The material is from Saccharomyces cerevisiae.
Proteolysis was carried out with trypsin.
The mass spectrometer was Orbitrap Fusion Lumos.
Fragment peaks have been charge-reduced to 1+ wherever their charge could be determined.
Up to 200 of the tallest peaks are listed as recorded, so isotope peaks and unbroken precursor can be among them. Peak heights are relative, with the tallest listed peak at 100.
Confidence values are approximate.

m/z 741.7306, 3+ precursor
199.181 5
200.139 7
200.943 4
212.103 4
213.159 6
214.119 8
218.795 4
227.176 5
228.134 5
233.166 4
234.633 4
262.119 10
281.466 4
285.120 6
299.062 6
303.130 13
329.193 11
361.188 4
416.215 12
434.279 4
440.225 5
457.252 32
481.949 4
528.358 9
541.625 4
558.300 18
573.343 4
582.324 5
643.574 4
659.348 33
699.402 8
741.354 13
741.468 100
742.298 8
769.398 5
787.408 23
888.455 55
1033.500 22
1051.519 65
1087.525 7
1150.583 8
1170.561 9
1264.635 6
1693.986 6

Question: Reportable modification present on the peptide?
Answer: None to report.

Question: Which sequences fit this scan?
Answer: STNLLAVLFNVYTQTTPNAR
Confidence: 99%

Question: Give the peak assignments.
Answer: 199.181 is internal LL-CO, 200.139 is internal NL-CO, 212.103 is internal PN, 213.159 is internal VL, 214.119 is internal NV, 227.176 is internal LL, 228.134 is internal NL, 262.119 is internal FN, 285.120 is b3-H2O+, 303.130 is b3+, 361.188 is internal FNV, 416.215 is b4+, 440.225 is y4-NH3+, 457.252 is y4+, 558.300 is y5+, 582.324 is b6-H2O+, 659.348 is y6+, 699.402 is b7+, 769.398 is y7-H2O+, 787.408 is y7+, 888.455 is y8+, 1033.500 is y9-H2O+, 1051.519 is y9+, 1150.583 is y10+, 1264.635 is y11+

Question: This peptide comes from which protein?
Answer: Ribosomal RNA-processing protein 12 (RRP12, Q12754), residues 649 to 668.

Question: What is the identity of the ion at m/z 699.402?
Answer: m/z 699.402 corresponds to b7+, i.e. the first 7 residues (STNLLAV), charge 1+.

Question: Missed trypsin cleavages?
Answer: No missed sites.

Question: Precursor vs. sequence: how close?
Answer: Calculated m/z: 741.7305; error: +0.2 ppm.